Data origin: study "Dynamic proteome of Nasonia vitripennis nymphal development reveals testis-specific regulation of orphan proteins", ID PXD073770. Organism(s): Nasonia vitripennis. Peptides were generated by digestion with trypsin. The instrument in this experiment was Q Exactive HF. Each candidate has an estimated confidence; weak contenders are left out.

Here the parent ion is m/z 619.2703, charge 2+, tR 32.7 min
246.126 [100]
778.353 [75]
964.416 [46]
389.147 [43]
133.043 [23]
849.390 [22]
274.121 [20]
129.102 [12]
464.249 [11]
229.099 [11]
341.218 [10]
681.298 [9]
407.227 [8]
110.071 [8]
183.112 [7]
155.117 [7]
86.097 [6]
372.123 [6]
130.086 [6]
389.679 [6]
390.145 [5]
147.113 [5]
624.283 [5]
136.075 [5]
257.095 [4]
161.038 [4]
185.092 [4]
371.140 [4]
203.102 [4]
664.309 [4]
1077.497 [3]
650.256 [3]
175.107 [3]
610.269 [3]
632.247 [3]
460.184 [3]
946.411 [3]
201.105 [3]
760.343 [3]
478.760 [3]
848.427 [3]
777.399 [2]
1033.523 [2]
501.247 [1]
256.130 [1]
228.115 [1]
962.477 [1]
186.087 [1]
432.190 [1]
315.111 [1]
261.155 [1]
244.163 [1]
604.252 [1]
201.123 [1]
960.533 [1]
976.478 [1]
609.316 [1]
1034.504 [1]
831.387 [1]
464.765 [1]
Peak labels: 147.113 y1; 407.227 y3; 464.249 y4; 624.283 y5; 681.298 y6; 778.353 y7; 389.679 y7(2+); 849.390 y8; 964.416 y9; 1077.497 y10; 274.121 b2; 389.147 b3; 460.184 b4; 129.102 y1-18; 130.086 y1-17; 946.411 y9-18; 371.140 b3-18; 133.043 a1; 246.126 a2; 432.190 a4; 315.111 int(PGC(+57.02)); 632.247 int(PGC(+57.02)GPY); 86.097 imm L/I; 136.075 imm Y
Candidates:
- C(+57.02)LDAPGC(+57.02)GPYK (very high)
Molecular formula: C52H80N14O17S2
Monoisotopic mass: 1236.5267 Da
Precursor error: -0.6 ppm
Bond coverage: 9 of 10
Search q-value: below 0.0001
Protein's organism: Nasonia vitripennis
Neutral mass: 1236.526 Da
Stretches of unproven order: P9-Y10
Probable second peptide in the scan: TTANAIYC(+57.02)PPK (2+, m/z 618.31): 203.102 b2; 244.163 y2; 341.218 y3; 501.247 y4; 664.309 y5; 848.427 y7; 962.477 y8